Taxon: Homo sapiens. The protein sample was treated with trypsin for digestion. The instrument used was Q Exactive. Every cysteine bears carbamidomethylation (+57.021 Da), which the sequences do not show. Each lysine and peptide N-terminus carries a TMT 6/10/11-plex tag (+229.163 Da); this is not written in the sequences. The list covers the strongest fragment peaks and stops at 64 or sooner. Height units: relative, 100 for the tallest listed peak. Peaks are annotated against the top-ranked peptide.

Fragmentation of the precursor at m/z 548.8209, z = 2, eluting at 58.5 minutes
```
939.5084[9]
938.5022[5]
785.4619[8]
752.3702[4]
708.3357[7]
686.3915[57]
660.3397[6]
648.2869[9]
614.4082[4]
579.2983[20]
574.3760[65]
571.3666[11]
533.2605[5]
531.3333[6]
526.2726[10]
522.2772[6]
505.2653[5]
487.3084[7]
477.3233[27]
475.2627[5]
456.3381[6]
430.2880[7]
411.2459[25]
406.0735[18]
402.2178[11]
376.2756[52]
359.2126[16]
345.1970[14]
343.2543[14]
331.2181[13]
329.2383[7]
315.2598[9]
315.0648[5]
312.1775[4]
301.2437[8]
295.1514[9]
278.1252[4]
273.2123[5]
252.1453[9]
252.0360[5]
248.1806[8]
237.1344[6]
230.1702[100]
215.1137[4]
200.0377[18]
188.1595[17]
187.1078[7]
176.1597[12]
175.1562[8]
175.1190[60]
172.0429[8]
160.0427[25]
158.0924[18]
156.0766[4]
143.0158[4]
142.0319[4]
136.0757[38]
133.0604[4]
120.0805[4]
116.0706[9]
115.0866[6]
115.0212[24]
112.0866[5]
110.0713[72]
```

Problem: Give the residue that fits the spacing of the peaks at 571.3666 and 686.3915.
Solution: The residue mass of aspartate (D) is 115.0269, which matches the gap of 115.0249.

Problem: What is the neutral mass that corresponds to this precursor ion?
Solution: It is 1095.627 Da, since (m/z − 1.00728) × 2 gives that value.

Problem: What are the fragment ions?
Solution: 110.07 (imm(H)) | 112.09 (imm(R-NH3)) | 158.09 (y1-NH3) | 175.12 (y1) | 230.17 (intact tag) | 295.15 (y2-NH3) | 312.18 (y2) | 315.26 (a1) | 343.25 (b1) | 411.25 (y3) | 456.34 (b2) | 526.27 (y4) | 571.37 (b3) | 686.39 (b4) | 785.46 (b5)

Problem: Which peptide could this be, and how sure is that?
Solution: LIDDVHR (prob. 99%)
Likely interfering peptide: DGMDNQGGYGSVGR (3+, m/z 547.92): 402.22 (b2) | 475.26 (y5) | 533.26 (b3) | 648.29 (b4) | 752.37 (y8)